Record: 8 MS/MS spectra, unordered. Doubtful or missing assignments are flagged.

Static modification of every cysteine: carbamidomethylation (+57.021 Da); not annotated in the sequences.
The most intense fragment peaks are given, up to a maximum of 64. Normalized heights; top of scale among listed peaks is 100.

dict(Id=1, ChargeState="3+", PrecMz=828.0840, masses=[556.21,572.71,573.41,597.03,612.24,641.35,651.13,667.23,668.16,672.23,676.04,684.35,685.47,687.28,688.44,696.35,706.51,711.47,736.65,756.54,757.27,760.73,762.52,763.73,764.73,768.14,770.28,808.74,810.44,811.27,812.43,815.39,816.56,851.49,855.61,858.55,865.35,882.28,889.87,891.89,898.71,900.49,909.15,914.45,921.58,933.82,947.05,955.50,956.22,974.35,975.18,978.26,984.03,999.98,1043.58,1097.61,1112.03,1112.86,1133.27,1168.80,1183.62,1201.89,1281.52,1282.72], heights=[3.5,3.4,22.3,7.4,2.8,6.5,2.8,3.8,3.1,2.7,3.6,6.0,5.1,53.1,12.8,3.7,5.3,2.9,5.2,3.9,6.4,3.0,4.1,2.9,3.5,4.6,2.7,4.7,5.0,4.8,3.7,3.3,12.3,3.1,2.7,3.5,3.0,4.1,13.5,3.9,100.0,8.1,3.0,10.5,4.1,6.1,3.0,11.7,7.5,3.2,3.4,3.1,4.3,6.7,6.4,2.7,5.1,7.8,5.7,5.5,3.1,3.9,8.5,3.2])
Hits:
* QNQVTILANEAVSAENINPEEAK, strong, 90%
PTMs: none; Precursor error: -1.8 ppm; Explained intensity: 51%; Measured neutral mass: 2481.230 Da
Fragment ions: y5 at 573.41, b6 at 684.35, y6 at 687.28, y6 13C at 688.44, b17-H2O²⁺ or b17-NH3²⁺ at 889.87, b17²⁺ at 898.71, y8 at 914.45, b18²⁺ at 955.50, y9 at 1043.58, b12 at 1281.52

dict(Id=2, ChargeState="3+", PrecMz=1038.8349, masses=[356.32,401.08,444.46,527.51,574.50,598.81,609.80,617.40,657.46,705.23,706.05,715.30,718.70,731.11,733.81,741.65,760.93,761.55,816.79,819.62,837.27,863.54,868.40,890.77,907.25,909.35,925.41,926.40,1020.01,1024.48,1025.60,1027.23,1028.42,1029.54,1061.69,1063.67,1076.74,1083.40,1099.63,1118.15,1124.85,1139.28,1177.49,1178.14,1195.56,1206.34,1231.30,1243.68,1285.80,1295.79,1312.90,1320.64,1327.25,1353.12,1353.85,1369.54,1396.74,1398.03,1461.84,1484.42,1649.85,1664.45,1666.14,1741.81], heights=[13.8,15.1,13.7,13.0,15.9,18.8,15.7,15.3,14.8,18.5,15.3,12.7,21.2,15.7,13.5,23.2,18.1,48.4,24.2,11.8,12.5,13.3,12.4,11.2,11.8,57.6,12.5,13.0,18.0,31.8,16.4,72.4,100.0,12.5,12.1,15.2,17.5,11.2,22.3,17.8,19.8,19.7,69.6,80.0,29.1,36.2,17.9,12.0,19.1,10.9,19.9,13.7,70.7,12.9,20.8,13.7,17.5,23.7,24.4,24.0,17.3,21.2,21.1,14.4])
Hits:
* T(ph)WSGDVSTQPPTNPTLLYTLTGLEDSLK, very weak, 20%
* TWS(ph)GDVSTQPPTNPTLLYTLTGLEDSLK, very weak, 20%
* TWSGDVST(ph)QPPTNPTLLYTLTGLEDSLK, very weak, 15%
* TWSGDVS(ph)TQPPTNPTLLYTLTGLEDSLK, very weak, 15%
Measured neutral mass: 3113.483 Da
Fragment ions, assuming the first: b7-H3PO4 at 715.30, y7 at 761.55, b18²⁺ at 1020.01, b9-H2O at 1024.48, b9-H2O 13C at 1025.60, b19-H2O²⁺ at 1061.69, y10 at 1076.74, b20-H2O²⁺ at 1118.15, b10 at 1139.28, b21²⁺ at 1177.49, y22²⁺ at 1195.56, b22²⁺ at 1206.34, b24²⁺ at 1327.25, b15 at 1649.85

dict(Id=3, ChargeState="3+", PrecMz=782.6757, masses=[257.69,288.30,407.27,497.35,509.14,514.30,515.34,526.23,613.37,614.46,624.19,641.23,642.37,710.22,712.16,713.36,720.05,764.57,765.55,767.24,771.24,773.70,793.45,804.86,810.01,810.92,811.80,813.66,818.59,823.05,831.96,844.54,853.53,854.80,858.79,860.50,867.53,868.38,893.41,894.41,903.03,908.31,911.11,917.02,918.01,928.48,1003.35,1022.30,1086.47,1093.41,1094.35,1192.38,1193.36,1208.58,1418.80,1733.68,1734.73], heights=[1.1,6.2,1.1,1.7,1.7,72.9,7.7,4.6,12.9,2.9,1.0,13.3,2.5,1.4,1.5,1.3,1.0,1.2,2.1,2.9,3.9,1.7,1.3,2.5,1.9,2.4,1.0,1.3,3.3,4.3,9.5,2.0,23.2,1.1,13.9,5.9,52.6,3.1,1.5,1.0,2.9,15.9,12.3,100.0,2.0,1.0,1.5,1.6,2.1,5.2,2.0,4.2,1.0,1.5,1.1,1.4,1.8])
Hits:
* ILNGQDPGPDS(ph)EDDEAVPEIR, strong, 90%
PTMs: phosphorylation on S11; Precursor error: -0.3 ppm; Explained intensity: 84%; Measured neutral mass: 2345.005 Da
Fragment ions: y2 at 288.30, y4 at 514.30, y4 13C at 515.34, b5 at 526.23, y5 at 613.37, y5 13C at 614.46, b6 at 641.23, b6 13C at 642.37, b16-H3PO4²⁺ at 818.59, b15-H2O²⁺ at 823.05, b15²⁺ at 831.96, y15-H2O²⁺ at 844.54, y15²⁺ at 853.53, b16-H2O²⁺ or b16-NH3²⁺ at 858.79, b16²⁺ at 867.53, b17-H2O²⁺ or b17-NH3²⁺ at 908.31, y16²⁺ at 911.11, b17²⁺ at 917.02, b20²⁺ at 1086.47, b16 at 1733.68, b17-H3PO4 at 1734.73

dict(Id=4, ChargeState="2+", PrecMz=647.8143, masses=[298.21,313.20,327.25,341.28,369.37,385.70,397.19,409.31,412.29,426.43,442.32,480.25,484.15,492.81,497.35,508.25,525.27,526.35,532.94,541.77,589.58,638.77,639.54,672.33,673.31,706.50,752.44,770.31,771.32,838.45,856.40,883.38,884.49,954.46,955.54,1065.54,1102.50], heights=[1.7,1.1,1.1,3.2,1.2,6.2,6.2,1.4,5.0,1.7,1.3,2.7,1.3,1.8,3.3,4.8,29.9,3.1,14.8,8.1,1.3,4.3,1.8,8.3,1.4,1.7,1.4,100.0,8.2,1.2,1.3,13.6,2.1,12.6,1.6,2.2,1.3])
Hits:
* LVQALPM(ox)S(ph)PSR, moderate, 80%
* LVQALPM(ox)SPS(ph)R, very weak, 20%
Measured neutral mass: 1293.614 Da
Fragment ions, assuming the first: b3 at 341.28, y6²⁺ at 385.70, b4 at 412.29, a5 at 497.35, b5 at 525.27, y9-H2O²⁺ at 532.94, y9²⁺ at 541.77, prec-H2O²⁺ at 638.77, y6-H3PO4 at 672.33, y6 at 770.31, y6 13C at 771.32, b8-H3PO4 at 838.45, y8-H3PO4 at 856.40, y7 at 883.38, y7 13C at 884.49, y8 at 954.46, y8 13C at 955.54, y9-NH3 at 1065.54

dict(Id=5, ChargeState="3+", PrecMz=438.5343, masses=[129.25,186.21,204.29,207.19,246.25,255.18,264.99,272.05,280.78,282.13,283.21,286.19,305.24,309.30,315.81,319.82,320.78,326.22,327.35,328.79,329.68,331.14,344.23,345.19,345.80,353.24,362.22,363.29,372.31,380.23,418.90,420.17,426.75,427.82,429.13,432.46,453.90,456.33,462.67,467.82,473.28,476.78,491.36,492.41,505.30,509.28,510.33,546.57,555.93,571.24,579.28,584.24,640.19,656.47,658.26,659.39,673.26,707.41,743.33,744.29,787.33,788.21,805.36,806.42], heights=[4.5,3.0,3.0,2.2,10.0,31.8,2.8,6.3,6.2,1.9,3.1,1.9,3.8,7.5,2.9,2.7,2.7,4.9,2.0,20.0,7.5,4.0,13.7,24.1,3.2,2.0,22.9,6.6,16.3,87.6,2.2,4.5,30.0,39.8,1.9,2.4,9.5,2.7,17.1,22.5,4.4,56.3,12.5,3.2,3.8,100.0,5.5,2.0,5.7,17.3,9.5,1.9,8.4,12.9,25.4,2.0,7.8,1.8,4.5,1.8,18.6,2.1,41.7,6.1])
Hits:
* KGT(ph)GFSFFGTGK, very strong, 99%
PTMs: phosphorylation on T3; Precursor error: -3.2 ppm; Explained intensity: 68%; Measured neutral mass: 1312.581 Da
Fragment ions: y2 at 204.29, y5²⁺ at 255.18, b6-H3PO4²⁺ at 280.78, y3 at 305.24, b4-H3PO4 at 326.22, y6²⁺ at 328.79, y4-H2O at 344.23, y4-NH3 at 345.19, y4 at 362.22, y4 13C at 363.29, y7²⁺ at 372.31, b8-H3PO4²⁺ at 427.82, b9-H3PO4²⁺ at 456.33, b8-H2O²⁺ at 467.82, b5-H3PO4 at 473.28, b8²⁺ at 476.78, y5-H2O at 491.36, y5-H2O 13C at 492.41, b9²⁺ at 505.30, y5 at 509.28, y5 13C at 510.33, b5 at 571.24, b6-H2O at 640.19, y6 at 656.47, b6 at 658.26, b6 13C at 659.39, b7-H3PO4 at 707.41, y7 at 743.33, y7 13C at 744.29, b7-H2O at 787.33, b7-H2O 13C at 788.21, b7 at 805.36, b7 13C at 806.42

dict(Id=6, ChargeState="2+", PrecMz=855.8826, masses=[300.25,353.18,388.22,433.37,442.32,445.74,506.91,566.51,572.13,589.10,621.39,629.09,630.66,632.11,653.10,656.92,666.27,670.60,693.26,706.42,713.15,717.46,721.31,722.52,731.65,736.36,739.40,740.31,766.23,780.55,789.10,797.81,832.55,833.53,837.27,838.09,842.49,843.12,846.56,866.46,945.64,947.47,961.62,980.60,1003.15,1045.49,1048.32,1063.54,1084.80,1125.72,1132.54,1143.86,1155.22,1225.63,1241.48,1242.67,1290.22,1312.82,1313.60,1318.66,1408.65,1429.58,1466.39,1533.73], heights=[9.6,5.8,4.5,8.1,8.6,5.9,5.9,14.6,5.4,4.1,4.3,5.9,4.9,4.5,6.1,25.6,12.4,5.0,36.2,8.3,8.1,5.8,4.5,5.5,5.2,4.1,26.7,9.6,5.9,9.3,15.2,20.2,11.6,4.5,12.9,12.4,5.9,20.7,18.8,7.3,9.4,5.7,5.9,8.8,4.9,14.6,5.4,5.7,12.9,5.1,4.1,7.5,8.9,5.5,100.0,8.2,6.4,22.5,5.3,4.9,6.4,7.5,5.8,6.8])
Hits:
* EAVVAPVTS(ph)TQDEER, weak, 40%
* EAVVAPVTST(ph)QDEER, very weak, 35%
* EAVVAPVT(ph)STQDEER, very weak, 15%
Measured neutral mass: 1709.751 Da
Fragment ions, assuming the first: b3 at 300.25, y3 at 433.37, a5 at 442.32, y10²⁺ at 621.39, y11²⁺ at 656.92, b7 at 666.27, y12²⁺ at 706.42, y7-H3PO4 at 846.56, y8-H3PO4 at 947.47, y8 at 1045.49, y10 at 1241.48, y10 13C at 1242.67, y11 at 1312.82

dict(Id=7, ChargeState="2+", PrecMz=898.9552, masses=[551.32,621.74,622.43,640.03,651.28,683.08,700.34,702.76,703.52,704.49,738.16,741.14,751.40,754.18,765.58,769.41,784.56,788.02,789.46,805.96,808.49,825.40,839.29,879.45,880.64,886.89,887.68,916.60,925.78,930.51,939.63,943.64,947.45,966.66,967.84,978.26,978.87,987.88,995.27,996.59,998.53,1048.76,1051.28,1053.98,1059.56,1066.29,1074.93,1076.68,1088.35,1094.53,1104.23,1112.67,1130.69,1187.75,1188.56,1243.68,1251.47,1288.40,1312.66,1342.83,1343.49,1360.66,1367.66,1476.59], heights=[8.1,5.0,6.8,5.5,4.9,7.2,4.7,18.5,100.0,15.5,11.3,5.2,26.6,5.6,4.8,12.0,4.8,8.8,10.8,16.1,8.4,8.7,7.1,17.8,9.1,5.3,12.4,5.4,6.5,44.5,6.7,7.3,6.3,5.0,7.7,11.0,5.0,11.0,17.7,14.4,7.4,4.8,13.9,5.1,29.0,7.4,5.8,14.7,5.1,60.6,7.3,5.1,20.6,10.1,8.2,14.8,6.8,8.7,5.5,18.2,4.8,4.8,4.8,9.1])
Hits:
* S(ph)TSVVLAEGAVPSVVSSK, moderate, 65%
* STS(ph)VVLAEGAVPSVVSSK, very weak, 10%
* ST(ph)SVVLAEGAVPSVVSSK, very weak, 10%
Measured neutral mass: 1795.896 Da
Fragment ions, assuming the first: y13²⁺ at 622.43, y7 at 703.52, y7 13C at 704.49, b7 at 738.16, b8-H3PO4 at 769.41, y8-H2O at 784.56, a8 at 839.29, y10 at 930.51, b10 at 995.27, b11-H3PO4 at 996.59, y11 at 1059.56, b11 at 1094.53, y12-H2O at 1112.67, y12 at 1130.69, y13 at 1243.68, y14 at 1342.83, b15 at 1476.59

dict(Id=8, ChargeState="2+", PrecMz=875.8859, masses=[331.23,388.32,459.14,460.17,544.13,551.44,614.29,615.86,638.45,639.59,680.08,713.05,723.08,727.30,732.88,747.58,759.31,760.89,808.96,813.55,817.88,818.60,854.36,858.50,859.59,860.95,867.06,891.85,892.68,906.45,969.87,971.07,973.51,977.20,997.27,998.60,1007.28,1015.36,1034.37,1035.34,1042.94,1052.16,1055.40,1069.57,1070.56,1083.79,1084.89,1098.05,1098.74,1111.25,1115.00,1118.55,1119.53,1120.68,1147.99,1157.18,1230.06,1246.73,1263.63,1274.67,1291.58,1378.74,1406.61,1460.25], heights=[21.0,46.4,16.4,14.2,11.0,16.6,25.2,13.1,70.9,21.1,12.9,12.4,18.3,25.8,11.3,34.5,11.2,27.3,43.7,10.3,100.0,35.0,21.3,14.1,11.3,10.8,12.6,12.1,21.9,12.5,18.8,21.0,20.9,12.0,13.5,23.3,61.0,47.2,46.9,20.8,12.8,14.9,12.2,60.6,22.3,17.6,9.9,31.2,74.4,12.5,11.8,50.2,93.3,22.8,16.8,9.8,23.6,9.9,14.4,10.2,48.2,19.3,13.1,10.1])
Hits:
* TGVSDGNLDSS(ph)PPAPTR, moderate, 70%
* TGVSDGNLDS(ph)SPPAPTR, very weak, 30%
Measured neutral mass: 1749.757 Da
Fragment ions, assuming the first: b7-NH3 at 614.29, y6 at 638.45, y6 13C at 639.59, b8-NH3 at 727.30, y14²⁺ at 747.58, prec-H2O²⁺ at 867.06, y8 at 892.68, y9 at 1007.28, b11-H3PO4 at 1015.36, y12-NH3 at 1274.67, y12 at 1291.58, b14 at 1378.74, y13 at 1406.61

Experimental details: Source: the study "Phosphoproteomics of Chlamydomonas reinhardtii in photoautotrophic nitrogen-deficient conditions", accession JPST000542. Digestion: trypsin. The mass spectrometer used for acquisition was LTQ Orbitrap. Low-resolution MS/MS; allow 0.5 m/z on fragment masses.